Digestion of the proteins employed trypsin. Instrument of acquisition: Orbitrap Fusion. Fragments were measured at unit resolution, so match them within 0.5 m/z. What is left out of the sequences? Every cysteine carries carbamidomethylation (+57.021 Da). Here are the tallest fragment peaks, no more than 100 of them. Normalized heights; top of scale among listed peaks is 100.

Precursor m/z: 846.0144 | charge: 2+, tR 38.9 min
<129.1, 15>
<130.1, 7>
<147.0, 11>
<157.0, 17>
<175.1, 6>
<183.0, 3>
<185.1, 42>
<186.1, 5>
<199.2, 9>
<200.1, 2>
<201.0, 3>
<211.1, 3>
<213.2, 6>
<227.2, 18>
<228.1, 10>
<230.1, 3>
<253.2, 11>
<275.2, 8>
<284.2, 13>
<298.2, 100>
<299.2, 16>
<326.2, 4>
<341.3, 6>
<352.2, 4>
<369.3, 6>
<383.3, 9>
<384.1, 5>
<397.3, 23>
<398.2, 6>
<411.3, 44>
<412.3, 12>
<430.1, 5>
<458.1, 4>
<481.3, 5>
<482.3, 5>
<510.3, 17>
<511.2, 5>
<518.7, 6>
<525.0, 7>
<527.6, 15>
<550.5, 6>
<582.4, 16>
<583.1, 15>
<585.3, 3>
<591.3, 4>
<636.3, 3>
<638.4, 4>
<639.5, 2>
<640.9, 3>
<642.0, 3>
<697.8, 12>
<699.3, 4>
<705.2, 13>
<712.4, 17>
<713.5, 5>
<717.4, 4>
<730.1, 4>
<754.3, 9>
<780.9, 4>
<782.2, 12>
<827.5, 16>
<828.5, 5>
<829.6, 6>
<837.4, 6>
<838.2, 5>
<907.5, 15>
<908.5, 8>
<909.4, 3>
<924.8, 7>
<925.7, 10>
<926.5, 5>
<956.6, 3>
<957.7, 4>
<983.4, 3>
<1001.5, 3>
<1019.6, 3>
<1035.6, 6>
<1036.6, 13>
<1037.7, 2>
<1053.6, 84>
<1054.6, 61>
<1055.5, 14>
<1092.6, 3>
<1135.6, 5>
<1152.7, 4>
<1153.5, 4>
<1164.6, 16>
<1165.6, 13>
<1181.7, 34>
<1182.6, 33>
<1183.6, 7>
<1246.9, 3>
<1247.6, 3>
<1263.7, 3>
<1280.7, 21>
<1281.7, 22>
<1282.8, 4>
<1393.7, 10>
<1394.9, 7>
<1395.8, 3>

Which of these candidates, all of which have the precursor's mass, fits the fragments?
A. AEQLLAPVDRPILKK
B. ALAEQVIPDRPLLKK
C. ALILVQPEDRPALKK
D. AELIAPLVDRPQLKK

Answer: C

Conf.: 0.99
Annotation: 129.1 = y1-H2O, 147.0 = y1, 157.0 = a2, 185.1 = b2, 275.2 = y2, 298.2 = b3, 383.3 = a4, 411.3 = b4, 412.3 = b4 isotope, 482.3 = a5, 510.3 = b5, 511.2 = b5 isotope, 527.6 = y9++, 582.4 = y10-H2O++, 591.3 = y10++, 638.4 = b6, 640.9 = y11++, 712.4 = y6, 713.5 = y6 isotope, 717.4 = b7-H2O, 827.5 = y7, 828.5 = y7 isotope, 956.6 = y8, 1035.6 = y9-H2O, 1036.6 = y9-NH3, 1037.7 = y9-NH3 isotope, 1053.6 = y9, 1054.6 = y9 isotope, 1135.6 = b10, 1164.6 = y10-NH3, 1165.6 = y10-NH3 isotope, 1181.7 = y10, 1263.7 = y11-NH3, 1280.7 = y11, 1393.7 = y12, 1394.9 = y12 isotope